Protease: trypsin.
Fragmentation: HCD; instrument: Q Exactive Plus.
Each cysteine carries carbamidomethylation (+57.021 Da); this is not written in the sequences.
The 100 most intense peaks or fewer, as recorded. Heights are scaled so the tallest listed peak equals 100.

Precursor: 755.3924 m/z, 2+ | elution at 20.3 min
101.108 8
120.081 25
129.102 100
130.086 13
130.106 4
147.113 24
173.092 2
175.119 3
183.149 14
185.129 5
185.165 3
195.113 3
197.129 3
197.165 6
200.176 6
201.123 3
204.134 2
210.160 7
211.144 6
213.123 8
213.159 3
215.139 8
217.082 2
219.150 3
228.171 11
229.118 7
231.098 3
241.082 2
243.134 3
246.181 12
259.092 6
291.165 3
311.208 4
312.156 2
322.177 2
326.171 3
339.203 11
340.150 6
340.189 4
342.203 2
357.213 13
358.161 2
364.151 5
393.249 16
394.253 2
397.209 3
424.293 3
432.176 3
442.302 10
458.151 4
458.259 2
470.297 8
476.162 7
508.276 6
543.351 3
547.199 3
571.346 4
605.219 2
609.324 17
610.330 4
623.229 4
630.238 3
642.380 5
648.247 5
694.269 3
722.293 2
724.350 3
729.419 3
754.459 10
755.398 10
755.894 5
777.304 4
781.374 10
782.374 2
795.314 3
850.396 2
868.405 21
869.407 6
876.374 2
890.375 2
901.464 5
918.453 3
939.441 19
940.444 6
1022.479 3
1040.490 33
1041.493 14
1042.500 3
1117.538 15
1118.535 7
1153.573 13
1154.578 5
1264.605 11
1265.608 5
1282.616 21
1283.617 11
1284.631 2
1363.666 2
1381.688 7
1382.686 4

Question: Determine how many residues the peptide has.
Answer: 14 residues long.

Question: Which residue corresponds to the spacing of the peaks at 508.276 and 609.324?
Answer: Measured gap 101.048 versus residue mass 101.048: a match to threonine (T).

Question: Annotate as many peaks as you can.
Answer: 147.113: y1, 246.181: y2, 393.249: y3, 508.276: y4, 609.324: y5, 724.350: y6, 781.374: y7, 868.405: y8, 939.441: y9, 1040.490: y10, 1153.573: y11, 1282.616: y12, 1381.688: y13, 228.171: b2, 357.213: b3, 470.297: b4, 571.346: b5, 642.380: b6, 729.419: b7, 901.464: b9, 1117.538: b11, 1264.605: b12, 1363.666: b13, 129.102: y1-H2O, 130.086: y1-NH3, 850.396: y8-H2O, 1022.479: y10-H2O, 210.160: b2-H2O, 211.144: b2-NH3, 339.203: b3-H2O, 340.189: b3-NH3, 101.108: a1, 200.176: a2, 442.302: a4, 543.351: a5, 755.398: precursor²⁺, 173.092: internal-TA, 197.129: internal-IT-H2O, 201.123: internal-VE-CO, 215.139: internal-IT, 217.082: internal-DT, 229.118: internal-VE, 243.134: internal-EI, 342.203: internal-VEI, 364.151: internal-TDF, 120.081: Imm-F, 130.106: y1-H2O isotope, 394.253: y3 isotope, 610.330: y5 isotope, 755.894: precursor²⁺ isotope, 782.374: y7 isotope, 869.407: y8 isotope, 940.444: y9 isotope, 1041.493: y10 isotope, 1042.500: y10 2nd isotope, 1118.535: b11 isotope, 1154.578: y11 isotope, 1265.608: b12 isotope, 1283.617: y12 isotope, 1284.631: y12 2nd isotope, 1382.686: y13 isotope

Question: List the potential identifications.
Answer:
1. KVEITASGDTDFVK | almost certain

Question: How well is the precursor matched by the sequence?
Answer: By calculation the m/z is 755.3934, which means an error of -1.3 ppm.